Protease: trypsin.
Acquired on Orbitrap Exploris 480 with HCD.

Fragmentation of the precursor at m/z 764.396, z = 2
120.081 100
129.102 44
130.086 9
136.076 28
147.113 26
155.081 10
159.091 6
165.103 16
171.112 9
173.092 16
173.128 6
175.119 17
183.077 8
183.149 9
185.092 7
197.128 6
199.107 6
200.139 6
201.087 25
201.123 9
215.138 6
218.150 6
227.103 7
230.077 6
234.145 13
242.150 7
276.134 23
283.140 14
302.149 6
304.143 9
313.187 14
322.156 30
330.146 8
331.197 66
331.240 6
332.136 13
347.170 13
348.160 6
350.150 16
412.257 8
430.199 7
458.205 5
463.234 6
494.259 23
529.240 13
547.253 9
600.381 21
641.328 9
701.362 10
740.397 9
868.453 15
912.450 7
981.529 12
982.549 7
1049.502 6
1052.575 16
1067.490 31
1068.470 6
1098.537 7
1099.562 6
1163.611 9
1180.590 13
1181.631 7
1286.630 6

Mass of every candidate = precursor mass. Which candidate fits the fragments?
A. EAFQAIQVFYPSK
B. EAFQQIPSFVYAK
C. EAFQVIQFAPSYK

A. The b and y ions that match come to 12 for A, 5 for B and 5 for C.

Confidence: high
Ions assigned: imm. F (120.081); y1-H2O (129.102); y1-NH3 (130.086); imm. Y (136.076); y1 (147.113); a2 (173.092); b2-H2O (183.077); int PS (185.092); b2 (201.087); y2 (234.145); int IQ (242.150); int FQ (276.134); y3-H2O (313.187); b3-H2O (330.146); y3 (331.197); int AFQ (347.170); b3 (348.160); int AIQV (412.257); b4-H2O (458.205); y4 (494.259); b5-H2O (529.240); b5 (547.253); y5 (641.328); y6 (740.397); y7 (868.453); y8 (981.529); y9 (1052.575); y10-NH3 (1163.611)